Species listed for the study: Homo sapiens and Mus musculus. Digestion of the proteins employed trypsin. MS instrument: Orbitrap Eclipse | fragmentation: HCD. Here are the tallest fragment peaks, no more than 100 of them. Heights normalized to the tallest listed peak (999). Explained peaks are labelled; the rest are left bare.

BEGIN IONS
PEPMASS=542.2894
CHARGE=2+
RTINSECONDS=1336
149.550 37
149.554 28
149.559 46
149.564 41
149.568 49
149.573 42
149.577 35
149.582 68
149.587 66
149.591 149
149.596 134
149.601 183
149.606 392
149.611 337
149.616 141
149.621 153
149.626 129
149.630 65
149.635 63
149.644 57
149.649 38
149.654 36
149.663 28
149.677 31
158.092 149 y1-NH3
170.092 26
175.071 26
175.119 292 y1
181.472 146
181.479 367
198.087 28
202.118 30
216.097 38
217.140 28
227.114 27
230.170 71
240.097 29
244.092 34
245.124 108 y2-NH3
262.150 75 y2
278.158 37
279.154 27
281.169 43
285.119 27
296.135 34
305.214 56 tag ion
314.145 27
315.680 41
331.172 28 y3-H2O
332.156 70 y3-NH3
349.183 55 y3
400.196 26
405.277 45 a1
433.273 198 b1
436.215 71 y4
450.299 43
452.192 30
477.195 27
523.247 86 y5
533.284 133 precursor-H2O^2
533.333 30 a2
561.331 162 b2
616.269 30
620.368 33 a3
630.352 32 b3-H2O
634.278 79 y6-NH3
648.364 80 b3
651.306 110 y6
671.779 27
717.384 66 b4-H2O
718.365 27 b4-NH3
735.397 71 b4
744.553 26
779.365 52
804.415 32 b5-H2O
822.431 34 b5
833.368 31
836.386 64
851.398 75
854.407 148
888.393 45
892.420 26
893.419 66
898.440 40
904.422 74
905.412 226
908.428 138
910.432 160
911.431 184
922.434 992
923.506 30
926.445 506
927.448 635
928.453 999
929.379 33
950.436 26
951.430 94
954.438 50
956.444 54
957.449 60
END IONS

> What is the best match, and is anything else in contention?
[+304.2071]-QQSSSSR (near certain, 99%)

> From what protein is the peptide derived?
Ras GTPase-activating protein nGAP (RASAL2, Q9UJF2, Homo sapiens), residues 920 to 926 (not unique: other genes encoding it, 2).

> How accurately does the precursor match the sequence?
The calculated value is m/z 542.2893, and the resulting error is +0.1 ppm.